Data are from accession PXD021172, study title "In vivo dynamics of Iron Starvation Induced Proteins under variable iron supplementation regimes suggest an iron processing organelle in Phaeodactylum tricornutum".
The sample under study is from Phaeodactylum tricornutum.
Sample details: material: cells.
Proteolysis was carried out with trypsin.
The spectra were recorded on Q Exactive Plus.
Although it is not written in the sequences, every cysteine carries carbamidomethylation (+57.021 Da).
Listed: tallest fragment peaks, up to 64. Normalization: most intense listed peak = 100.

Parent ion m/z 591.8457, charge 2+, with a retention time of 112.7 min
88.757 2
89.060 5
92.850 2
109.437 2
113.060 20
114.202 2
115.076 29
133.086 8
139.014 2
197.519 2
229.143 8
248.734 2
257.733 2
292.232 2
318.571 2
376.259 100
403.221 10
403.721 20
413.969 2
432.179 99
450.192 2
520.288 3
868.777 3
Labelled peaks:
mz,ion
376.259,y3
Top hit: (pyro)-QPSSAKPKKTK [60%]; else something unlisted [40%]
Observed mass: 1181.677 Da